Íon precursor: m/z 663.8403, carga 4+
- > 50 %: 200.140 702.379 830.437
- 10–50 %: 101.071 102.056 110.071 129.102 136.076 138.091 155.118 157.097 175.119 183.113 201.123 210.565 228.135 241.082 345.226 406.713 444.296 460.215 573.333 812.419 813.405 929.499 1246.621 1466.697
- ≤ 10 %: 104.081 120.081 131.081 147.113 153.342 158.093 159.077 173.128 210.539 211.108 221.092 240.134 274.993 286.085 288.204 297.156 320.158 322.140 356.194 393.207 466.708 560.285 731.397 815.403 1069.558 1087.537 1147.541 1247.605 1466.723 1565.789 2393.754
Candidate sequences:
1) NLQNTDHPNIVYGVGTVQEEVGLR (confidence 99%)
Modifications: none; Chemical formula: C114H182N34O39; Calculated monoisotopic mass: 2651.3303 Da; Mass error: +0.7 ppm; Cleavages seen: 14 of 23; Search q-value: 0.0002; Species: Bacillus subtilis; Order not fixed by the main ion series: N1-L2, N4-I10, Y12-G13, G15-T16
Peaks accounted for: {"imm Q": 101.071, "imm E": 102.056, "imm H": 110.071, "int GV-CO": 129.102, "int GT-CO": 131.081, "imm Y": 136.076, "int GV": 157.097, "y1-NH3": 158.093, "int GT": 159.077, "int TV-CO": 173.128, "y1": 175.119, "int TV-H2O": 183.113, "a2": 200.140, "int TV": 201.123, "b2-NH3": 211.108, "int YG": 221.092, "b2": 228.135, "y2": 288.204, "int VYG": 320.158, "y3": 345.226, "b3": 356.194, "y7-H2O++": 406.713, "y4": 444.296, "y5": 573.333, "y6": 702.379, "y7-H2O": 812.419, "y7-NH3": 813.405, "y7": 830.437, "y8": 929.499, "y10-H2O": 1069.558, "b10": 1147.541, "b11": 1246.621, "b13": 1466.697, "b14": 1565.789}

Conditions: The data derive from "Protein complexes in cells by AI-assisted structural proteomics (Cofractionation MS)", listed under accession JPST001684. In terms of species, the sample is from Bacillus subtilis subsp. subtilis str. 168. Proteins were digested with trypsin. Instrument = Q Exactive.